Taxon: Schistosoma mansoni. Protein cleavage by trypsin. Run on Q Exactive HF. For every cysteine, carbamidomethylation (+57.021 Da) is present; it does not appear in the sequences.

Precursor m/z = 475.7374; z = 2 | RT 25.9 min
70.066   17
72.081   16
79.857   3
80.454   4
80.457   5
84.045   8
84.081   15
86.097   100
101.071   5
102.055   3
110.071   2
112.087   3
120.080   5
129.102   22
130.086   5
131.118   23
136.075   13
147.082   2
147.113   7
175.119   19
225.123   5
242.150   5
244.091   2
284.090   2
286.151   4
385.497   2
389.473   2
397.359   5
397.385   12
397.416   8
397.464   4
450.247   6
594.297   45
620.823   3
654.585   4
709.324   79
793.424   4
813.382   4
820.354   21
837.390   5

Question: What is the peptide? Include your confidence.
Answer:
1. LQDGSFQR (almost certain)

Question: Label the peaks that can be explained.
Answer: y1+ +R 175.119 | y3+ +FQ 450.247 | y5+ +GS 594.297 | y6+ +D 709.324 | y7+ +Q 837.390 | b2+ +LQ 242.150 | y2-NH3+ 286.151 | y7-NH3+ 820.354 | b2-NH3+ 225.123 | QD internal 244.091 | Q-NH3 immonium 84.045 | L/I immonium 86.097 | Q immonium 101.071 | R-NH3 immonium 112.087 | F immonium 120.080

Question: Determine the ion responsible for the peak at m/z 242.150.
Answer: The annotation at m/z 242.150 is b2+, which stands for the first 2 residues (LQ), charge 1+.

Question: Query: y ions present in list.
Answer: y1, y3, y5, y6 and y7.

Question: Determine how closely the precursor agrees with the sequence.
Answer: Calculated m/z 475.7381 implies an error of -1.6 ppm.